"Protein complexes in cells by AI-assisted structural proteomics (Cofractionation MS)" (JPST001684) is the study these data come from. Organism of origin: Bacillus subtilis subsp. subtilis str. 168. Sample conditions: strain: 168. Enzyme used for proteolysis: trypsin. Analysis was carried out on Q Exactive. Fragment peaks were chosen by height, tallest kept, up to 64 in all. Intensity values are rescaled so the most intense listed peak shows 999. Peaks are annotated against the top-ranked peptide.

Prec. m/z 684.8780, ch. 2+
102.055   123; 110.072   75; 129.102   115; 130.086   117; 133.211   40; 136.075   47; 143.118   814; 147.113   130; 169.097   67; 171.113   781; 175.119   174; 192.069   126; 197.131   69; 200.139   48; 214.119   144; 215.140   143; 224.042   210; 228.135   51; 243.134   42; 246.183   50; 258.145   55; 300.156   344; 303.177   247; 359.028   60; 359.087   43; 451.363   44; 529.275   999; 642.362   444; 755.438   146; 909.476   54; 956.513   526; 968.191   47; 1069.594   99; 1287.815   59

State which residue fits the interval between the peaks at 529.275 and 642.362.
The residue matching the gap of 113.087 is leucine or isoleucine (L/I), residue mass 113.084.

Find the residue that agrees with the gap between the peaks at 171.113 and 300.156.
The two peaks differ by 129.043; this matches glutamate (E), residue mass 129.043.

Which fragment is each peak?
y1 +R at 175.119; y2 +Q at 303.177; y4 +PE at 529.275; y5 +L at 642.362; y6 +L at 755.438; y8 +SN at 956.513; y9 +I at 1069.594; b2 +GI at 171.113; b3 +E at 300.156; a2 at 143.118; int. NL-CO at 200.139; int. IE-CO at 215.140; int. NL at 228.135; int. IE at 243.134; immonium E at 102.055

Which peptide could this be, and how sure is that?
GIEISNLLPEQR
Confidence: firm
Other possibilities: none

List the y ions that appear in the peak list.
y1, y2, y4, y5, y6, y8 and y9.

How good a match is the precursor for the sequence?
Calculated m/z 684.8777 implies an error of +0.4 ppm.